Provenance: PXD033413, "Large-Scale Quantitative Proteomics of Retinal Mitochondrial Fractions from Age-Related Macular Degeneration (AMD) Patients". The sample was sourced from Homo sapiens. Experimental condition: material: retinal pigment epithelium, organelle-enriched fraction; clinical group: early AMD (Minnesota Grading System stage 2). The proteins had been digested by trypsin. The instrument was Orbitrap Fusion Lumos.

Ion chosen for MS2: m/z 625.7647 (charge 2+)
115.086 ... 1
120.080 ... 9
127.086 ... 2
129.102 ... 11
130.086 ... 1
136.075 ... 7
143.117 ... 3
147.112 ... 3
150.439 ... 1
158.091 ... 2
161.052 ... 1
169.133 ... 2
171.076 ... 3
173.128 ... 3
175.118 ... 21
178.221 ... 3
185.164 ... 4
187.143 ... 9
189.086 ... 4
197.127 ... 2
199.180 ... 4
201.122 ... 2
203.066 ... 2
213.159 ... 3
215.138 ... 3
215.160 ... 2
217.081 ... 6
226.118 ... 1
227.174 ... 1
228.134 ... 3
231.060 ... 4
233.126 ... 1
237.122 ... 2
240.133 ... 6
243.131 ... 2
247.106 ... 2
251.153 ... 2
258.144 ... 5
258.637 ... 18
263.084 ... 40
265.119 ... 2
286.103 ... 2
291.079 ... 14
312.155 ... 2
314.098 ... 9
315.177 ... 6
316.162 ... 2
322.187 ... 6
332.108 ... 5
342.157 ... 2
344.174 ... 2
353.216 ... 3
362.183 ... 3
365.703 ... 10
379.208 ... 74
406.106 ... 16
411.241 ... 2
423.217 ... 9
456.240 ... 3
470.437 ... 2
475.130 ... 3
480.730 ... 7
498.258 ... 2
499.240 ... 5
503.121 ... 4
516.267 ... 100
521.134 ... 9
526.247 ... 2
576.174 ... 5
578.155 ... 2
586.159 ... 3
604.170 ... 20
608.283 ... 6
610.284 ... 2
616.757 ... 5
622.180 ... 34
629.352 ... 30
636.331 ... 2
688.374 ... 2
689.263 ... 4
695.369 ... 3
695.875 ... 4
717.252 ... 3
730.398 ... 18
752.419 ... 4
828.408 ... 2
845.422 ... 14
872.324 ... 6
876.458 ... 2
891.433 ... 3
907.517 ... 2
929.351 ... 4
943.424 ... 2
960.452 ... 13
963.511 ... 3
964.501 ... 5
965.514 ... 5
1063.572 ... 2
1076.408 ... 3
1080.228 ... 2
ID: C[Pyro-carbamidomethyl]FDDTIHGFR
Confidence: moderate, 75%
Not ruled out: other (very low, 25%)
Neutral mass: 1249.515 Da
What each peak is: 175.118 (y1 +R), 322.187 (y2 +F), 379.208 (y3 +G), 516.267 (y4 +H), 629.352 (y5 +I), 315.177 (y5²⁺), 730.398 (y6 +T), 365.703 (y6²⁺), 845.422 (y7 +D), 423.217 (y7²⁺), 960.452 (y8 +D), 480.730 (y8²⁺), 291.079 (b2 +C[Pyro-carbamidomethyl]F), 406.106 (b3 +D), 521.134 (b4 +D), 622.180 (b5 +T), 872.324 (b7 +IH), 929.351 (b8 +G), 1076.408 (b9 +F), 158.091 (y1-NH3), 362.183 (y3-NH3), 498.258 (y4-H2O), 499.240 (y4-NH3), 943.424 (y8-NH3), 503.121 (b4-H2O), 604.170 (b5-H2O), 717.252 (b6-H2O), 263.084 (a2), 616.757 (parent-H2O²⁺), 187.143 (internal TI-CO), 189.086 (internal DT-CO), 197.127 (internal TI-H2O), 203.066 (internal DD-CO), 215.138 (internal TI), 217.081 (internal DT), 231.060 (internal DD), 314.098 (internal DDT-H2O), 332.108 (internal DDT), 342.157 (internal HGF), 120.080 (Imm-F)